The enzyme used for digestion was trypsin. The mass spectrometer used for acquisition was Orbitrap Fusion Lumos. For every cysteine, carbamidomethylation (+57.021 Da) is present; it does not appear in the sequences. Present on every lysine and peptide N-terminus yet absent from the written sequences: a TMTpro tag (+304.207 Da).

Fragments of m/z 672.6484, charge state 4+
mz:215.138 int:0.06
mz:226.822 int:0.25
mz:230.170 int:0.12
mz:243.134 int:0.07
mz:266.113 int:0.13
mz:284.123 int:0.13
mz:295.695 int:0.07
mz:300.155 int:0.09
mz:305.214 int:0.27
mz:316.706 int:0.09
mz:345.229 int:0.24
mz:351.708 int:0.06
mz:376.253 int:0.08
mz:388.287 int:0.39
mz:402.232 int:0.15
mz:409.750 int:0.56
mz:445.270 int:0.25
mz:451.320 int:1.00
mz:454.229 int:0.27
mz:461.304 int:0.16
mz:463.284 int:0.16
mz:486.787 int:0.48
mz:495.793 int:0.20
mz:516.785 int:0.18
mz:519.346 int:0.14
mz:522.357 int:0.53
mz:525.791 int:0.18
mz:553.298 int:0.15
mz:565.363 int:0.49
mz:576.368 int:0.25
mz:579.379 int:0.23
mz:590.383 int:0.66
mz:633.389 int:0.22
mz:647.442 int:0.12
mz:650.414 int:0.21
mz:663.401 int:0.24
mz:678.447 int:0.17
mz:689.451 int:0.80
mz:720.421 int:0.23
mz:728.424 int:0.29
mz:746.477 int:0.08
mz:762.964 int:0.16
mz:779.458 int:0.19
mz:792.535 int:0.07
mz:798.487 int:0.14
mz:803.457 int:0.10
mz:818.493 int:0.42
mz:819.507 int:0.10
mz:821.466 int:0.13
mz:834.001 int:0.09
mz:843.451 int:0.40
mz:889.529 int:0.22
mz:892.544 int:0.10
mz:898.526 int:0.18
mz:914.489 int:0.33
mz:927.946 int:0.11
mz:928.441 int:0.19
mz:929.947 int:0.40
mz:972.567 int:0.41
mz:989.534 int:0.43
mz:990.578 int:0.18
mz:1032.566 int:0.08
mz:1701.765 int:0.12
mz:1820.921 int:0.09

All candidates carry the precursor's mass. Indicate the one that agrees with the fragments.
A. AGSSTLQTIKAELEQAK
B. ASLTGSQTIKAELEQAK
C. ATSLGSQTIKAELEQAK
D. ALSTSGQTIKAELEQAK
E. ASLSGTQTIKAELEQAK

E; ASLSGTQTIKAELEQAK. b and y ions that find a matching peak: 12 for A, 14 for B, 12 for C, 13 for D and 16 for E.

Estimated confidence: 0.99
Assigned peaks: cleaved tag (305.21) | b1 (376.25) | b2-H2O (445.27) | y1 (451.32) | b2 (463.28) | y2 (522.36) | b3 (576.37) | y3-NH3 (633.39) | int(TIK) (647.44) | y3 (650.41) | b4 (663.40) | b5 (720.42) | int(IKAE) (746.48) | y8++ (762.96) | y4 (779.46) | b10++ (798.49) | b6-H2O (803.46) | y9++ (819.51) | b6 (821.47) | b11++ (834.00) | b12-H2O++ (889.53) | y5 (892.54) | b12++ (898.53) | b8-H2O (1032.57)
Probable co-eluting peptide: TIAVEATLADYNK (3+), giving b2 (519.35) | y2 (565.36) | b3 (590.38) | b4 (689.45) | y3 (728.42) | b5 (818.49) | y4 (843.45) | y5 (914.49) | b7 (990.58)